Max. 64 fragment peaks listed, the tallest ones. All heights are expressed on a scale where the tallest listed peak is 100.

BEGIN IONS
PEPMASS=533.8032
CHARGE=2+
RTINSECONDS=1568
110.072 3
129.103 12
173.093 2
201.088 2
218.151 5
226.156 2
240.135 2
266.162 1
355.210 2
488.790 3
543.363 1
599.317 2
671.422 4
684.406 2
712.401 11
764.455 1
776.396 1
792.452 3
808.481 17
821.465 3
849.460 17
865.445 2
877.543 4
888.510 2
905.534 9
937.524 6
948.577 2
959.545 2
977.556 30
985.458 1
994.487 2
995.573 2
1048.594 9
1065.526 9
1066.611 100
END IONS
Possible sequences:
1. REAEILHKA, 50%
2. QKVAGDLHKA, 50%
Precursor neutral mass: 1065.592 Da
Fragment annotation (best match): 110.072 -> immonium H | 218.151 -> y2 | 355.210 -> y3 | 599.317 -> b5 | 684.406 -> a6 | 712.401 -> b6 | 821.465 -> a7 | 849.460 -> b7 | 959.545 -> b8-18 | 977.556 -> b8

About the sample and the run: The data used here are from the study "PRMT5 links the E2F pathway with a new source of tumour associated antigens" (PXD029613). The sample originates from Homo sapiens. Sample conditions: strain: HCT116; material: colon cancer cells. Digestion enzyme: none used. Mass spectrometer: Orbitrap Fusion Lumos.